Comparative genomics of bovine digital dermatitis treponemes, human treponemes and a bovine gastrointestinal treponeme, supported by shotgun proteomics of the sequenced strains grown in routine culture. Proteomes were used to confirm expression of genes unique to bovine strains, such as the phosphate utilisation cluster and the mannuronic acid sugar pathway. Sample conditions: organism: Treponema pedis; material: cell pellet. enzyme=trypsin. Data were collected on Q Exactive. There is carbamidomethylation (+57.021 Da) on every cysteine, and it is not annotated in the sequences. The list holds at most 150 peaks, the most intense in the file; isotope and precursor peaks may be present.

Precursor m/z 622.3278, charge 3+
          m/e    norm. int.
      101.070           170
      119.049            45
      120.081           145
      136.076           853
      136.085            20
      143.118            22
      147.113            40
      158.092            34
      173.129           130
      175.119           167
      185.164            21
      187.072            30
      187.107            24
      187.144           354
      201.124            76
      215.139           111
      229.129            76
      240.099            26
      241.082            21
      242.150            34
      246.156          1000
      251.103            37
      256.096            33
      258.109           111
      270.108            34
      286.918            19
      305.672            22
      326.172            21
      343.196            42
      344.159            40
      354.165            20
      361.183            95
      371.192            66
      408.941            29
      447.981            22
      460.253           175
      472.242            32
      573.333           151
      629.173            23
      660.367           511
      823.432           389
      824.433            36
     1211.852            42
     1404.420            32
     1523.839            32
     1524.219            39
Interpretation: TLQELADTGLYSIVDAR
Match confidence: near certain
Chemical formula: C81H133N21O29
Precursor mass error: +2.0 ppm
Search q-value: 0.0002
Protein: Rhodanese-like protein (TPE_1762, S6A497)
Precursor neutral mass: 1863.962 Da
Stretches of unproven order: T1-L2, L5-L10
Peak assignments:
ion	m/z
imm. Q	101.070
imm. Y	136.076
y1-NH3	158.092
SI-CO internal	173.129
y1	175.119
AD internal	187.072
a2	187.144
SI internal	201.124
b2	215.139
y2-NH3	229.129
QE-H2O internal	240.099
LQ internal	242.150
y2	246.156
YS internal	251.103
QE internal	258.109
b3-NH3	326.172
b3	343.196
y3-NH3	344.159
y3	361.183
LQE internal	371.192
y4	460.253
b4	472.242
y5	573.333
y6	660.367
y7	823.432
y7 isotope	824.433